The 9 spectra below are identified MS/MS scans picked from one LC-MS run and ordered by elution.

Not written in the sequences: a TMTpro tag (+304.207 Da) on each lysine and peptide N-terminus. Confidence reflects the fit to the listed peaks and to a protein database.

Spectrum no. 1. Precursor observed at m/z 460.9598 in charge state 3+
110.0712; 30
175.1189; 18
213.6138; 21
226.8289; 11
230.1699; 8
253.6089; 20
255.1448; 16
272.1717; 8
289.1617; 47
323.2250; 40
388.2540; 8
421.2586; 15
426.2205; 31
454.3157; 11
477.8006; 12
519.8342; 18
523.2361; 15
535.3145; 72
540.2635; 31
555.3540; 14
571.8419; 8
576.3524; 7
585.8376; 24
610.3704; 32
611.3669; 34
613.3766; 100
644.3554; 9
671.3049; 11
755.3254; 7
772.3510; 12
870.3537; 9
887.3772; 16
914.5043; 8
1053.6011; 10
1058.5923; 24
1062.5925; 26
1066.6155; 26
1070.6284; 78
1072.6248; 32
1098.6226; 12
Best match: KLGMAPR
Certainty: probable
Error: +0.5 ppm; Matched intensity: 10%; Precursor neutral mass: 1379.858 Da; Residues whose order the peaks leave open: L2-G3
Fragment annotation: 175.1189 y1; 272.1717 y2; 644.3554 y6; 454.3157 b3(2+); 519.8342 b4(2+); 555.3540 b5(2+); 255.1448 y2-NH3

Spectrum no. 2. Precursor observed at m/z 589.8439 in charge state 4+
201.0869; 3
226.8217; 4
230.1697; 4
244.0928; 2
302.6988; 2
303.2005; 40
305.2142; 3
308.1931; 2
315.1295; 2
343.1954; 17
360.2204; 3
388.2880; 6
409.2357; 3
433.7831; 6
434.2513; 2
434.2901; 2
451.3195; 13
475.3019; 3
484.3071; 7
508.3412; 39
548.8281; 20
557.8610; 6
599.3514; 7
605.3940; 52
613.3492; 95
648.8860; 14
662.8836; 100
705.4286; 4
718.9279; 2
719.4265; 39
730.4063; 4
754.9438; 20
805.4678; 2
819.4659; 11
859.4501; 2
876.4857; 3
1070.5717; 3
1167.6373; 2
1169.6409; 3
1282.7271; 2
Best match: EKTEEVIAENPGK
Certainty: confident
Error: -0.1 ppm; Matched intensity: 77%; Precursor neutral mass: 2355.346 Da; Residues whose order the peaks leave open: E1-K2, I7-A8
Fragment annotation: 451.3195 y1; 508.3412 y2; 605.3940 y3; 303.2005 y3(2+); 360.2204 y4(2+); 433.7831 b2(2+); 484.3071 b3(2+); 548.8281 b4(2+); 613.3492 b5(2+); 662.8836 b6(2+); 754.9438 b8(2+); 819.4659 b9(2+); 876.4857 b10(2+); 434.2901 y1-NH3; 475.3019 b3-H2O(2+); 201.0869 internal AE; 244.0928 internal EN; 315.1295 internal AEN; 305.2142 cleaved tag

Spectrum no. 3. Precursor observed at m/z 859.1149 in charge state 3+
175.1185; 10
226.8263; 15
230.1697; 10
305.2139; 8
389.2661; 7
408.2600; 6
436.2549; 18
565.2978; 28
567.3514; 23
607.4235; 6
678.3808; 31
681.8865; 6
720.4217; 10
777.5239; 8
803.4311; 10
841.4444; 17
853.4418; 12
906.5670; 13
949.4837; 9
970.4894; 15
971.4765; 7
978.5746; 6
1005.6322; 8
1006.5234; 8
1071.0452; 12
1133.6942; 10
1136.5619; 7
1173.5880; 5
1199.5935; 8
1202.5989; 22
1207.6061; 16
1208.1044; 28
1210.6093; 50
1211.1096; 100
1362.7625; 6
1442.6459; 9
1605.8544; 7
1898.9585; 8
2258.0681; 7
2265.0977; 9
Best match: MEIYENENDQVEAVKR
Certainty: confident
Error: -0.6 ppm; Matched intensity: 45%; Precursor neutral mass: 2574.323 Da; Residues whose order the peaks leave open: N6-E7, N8-D9, A13-V14
Fragment annotation: 175.1185 y1; 607.4235 y2; 777.5239 y4; 389.2661 y4(2+); 906.5670 y5; 1005.6322 y6; 1133.6942 y7; 567.3514 y7(2+); 1362.7625 y9; 681.8865 y9(2+); 1605.8544 y11; 803.4311 y11(2+); 949.4837 y13(2+); 436.2549 b1; 565.2978 b2; 678.3808 b3; 841.4444 b4; 970.4894 b5; 1442.6459 b9; 408.2600 a1; 853.4418 p-NH3(3+); 305.2139 cleaved tag

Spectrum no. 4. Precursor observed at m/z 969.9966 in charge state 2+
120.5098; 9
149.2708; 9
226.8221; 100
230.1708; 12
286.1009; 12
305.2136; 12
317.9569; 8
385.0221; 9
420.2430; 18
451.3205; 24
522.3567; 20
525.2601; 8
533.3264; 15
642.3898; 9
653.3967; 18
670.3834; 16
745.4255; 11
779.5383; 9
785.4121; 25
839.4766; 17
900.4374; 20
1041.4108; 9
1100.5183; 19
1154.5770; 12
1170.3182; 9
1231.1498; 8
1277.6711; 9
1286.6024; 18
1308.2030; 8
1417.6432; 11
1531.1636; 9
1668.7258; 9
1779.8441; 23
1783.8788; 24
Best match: DLHDDAEWMAK
Certainty: confident
Error: -0.8 ppm; Matched intensity: 46%; Precursor neutral mass: 1937.979 Da; Residues whose order the peaks leave open: A6-E7
Fragment annotation: 451.3205 y1; 522.3567 y2; 653.3967 y3; 839.4766 y4; 1154.5770 y7; 420.2430 b1; 533.3264 b2; 670.3834 b3; 785.4121 b4; 900.4374 b5; 1100.5183 b7; 1286.6024 b8; 1417.6432 b9; 642.3898 a3; 305.2136 cleaved tag

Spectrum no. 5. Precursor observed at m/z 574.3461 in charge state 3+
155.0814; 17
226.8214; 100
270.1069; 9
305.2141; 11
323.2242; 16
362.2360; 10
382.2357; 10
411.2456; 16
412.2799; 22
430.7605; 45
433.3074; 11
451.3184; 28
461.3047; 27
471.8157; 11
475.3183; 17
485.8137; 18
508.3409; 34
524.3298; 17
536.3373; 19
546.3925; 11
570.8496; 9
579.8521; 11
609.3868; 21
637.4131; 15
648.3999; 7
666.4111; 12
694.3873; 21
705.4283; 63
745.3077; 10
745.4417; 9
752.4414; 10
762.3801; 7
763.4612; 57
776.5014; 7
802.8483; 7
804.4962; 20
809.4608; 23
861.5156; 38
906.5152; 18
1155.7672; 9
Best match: GVLMVGPPGTGK
Certainty: confident
Error: -2.2 ppm; Matched intensity: 52%; Precursor neutral mass: 1720.016 Da; Residues whose order the peaks leave open: L3-M4
Fragment annotation: 451.3184 y1; 508.3409 y2; 609.3868 y3; 666.4111 y4; 763.4612 y5; 382.2357 y5(2+); 430.7605 y6(2+); 362.2360 b1; 461.3047 b2; 705.4283 b4; 804.4962 b5; 861.5156 b6; 648.3999 y4-H2O; 433.3074 a2; 546.3925 a3; 776.5014 a5; 155.0814 internal GP; 305.2141 cleaved tag

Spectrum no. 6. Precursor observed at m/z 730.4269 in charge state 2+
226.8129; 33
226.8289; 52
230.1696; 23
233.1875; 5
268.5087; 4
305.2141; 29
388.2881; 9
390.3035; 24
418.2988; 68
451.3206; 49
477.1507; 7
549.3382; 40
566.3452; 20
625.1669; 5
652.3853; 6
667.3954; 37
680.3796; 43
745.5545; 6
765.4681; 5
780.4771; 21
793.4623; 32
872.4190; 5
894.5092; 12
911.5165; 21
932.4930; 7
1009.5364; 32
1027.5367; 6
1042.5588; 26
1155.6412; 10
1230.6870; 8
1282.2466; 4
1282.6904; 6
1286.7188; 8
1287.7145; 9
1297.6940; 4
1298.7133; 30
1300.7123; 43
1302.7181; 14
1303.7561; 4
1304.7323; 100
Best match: LMMLTDK
Certainty: confident
Error: -2.9 ppm; Matched intensity: 53%; Precursor neutral mass: 1458.839 Da; Residues whose order the peaks leave open: none
Fragment annotation: 451.3206 y1; 566.3452 y2; 667.3954 y3; 780.4771 y4; 911.5165 y5; 1042.5588 y6; 418.2988 b1; 549.3382 b2; 680.3796 b3; 793.4623 b4; 894.5092 b5; 1009.5364 b6; 390.3035 a1; 652.3853 a3; 765.4681 a4; 305.2141 cleaved tag

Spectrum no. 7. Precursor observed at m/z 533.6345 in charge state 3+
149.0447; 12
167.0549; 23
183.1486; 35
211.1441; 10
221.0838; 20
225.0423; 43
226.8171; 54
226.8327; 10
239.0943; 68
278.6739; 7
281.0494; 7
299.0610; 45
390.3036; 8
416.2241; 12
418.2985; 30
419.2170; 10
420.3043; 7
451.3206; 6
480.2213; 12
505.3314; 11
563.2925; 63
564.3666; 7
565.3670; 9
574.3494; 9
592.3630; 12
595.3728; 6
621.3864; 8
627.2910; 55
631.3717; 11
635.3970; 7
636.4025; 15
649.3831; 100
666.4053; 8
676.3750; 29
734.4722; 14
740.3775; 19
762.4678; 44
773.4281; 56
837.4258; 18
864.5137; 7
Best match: ISSGLPIFAM(ox)SR
Certainty: confident
Error: -0.4 ppm; Matched intensity: 57%; Precursor neutral mass: 1597.882 Da; Residues whose order the peaks leave open: A9-R12
Fragment annotation: 480.2213 y4; 627.2910 y5; 740.3775 y6; 837.4258 y7; 419.2170 y7(2+); 418.2985 b1; 505.3314 b2; 592.3630 b3; 649.3831 b4; 762.4678 b5; 416.2241 y4-CH4SO; 563.2925 y5-CH4SO; 676.3750 y6-CH4SO; 773.4281 y7-CH4SO; 574.3494 b3-H2O; 631.3717 b4-H2O; 390.3036 a1; 564.3666 a3; 621.3864 a4; 734.4722 a5
Likely interfering peptide: LFALDAASGK [z=3] - 451.3206 y1; 565.3670 b2; 595.3728 y3; 636.4025 b3; 666.4053 y4; 864.5137 b5

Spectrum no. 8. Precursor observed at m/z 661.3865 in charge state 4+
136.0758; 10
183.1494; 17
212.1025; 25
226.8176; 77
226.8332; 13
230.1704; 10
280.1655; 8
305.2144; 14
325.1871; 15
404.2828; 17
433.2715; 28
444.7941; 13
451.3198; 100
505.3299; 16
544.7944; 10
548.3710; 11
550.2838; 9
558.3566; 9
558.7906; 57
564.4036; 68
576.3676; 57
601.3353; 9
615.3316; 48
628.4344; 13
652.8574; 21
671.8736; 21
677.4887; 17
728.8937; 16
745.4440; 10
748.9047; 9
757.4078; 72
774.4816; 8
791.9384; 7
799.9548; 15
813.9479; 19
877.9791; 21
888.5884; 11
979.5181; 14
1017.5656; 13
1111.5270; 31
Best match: QPFSNTHLINGIQPNLLK
Certainty: confident
Error: -1.2 ppm; Matched intensity: 59%; Precursor neutral mass: 2641.517 Da; Residues whose order the peaks leave open: P2-T6, P14-N15
Fragment annotation: 451.3198 y1; 564.4036 y2; 677.4887 y3; 888.5884 y5; 444.7941 y5(2+); 433.2715 b1; 979.5181 b6; 558.7906 b7(2+); 615.3316 b8(2+); 671.8736 b9(2+); 728.8937 b10(2+); 757.4078 b11(2+); 813.9479 b12(2+); 877.9791 b13(2+); 550.2838 b7-NH3(2+); 212.1025 internal PN; 325.1871 internal PNL; 305.2144 cleaved tag

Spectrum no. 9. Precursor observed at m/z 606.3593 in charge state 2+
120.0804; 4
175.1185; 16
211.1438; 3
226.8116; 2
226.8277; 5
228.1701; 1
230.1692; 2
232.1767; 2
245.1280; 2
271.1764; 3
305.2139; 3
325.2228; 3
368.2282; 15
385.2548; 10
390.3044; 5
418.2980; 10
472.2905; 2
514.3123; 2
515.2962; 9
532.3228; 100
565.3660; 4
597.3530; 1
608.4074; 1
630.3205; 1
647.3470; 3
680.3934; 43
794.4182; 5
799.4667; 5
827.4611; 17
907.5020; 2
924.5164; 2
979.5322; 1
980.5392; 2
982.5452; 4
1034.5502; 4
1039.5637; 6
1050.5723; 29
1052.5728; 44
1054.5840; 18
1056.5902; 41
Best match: IFDFPLR
Certainty: confident
Error: +0.5 ppm; Matched intensity: 60%; Precursor neutral mass: 1210.704 Da; Residues whose order the peaks leave open: none
Fragment annotation: 175.1185 y1; 385.2548 y3; 532.3228 y4; 647.3470 y5; 794.4182 y6; 418.2980 b1; 565.3660 b2; 680.3934 b3; 827.4611 b4; 924.5164 b5; 271.1764 y2-NH3; 368.2282 y3-NH3; 514.3123 y4-H2O; 515.2962 y4-NH3; 630.3205 y5-NH3; 390.3044 a1; 799.4667 a4; 597.3530 p-H2O(2+); 211.1438 internal PL; 245.1280 internal FP; 120.0804 imm F; 305.2139 cleaved tag

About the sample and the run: The protease here was trypsin. The instrument used was Orbitrap Fusion Lumos.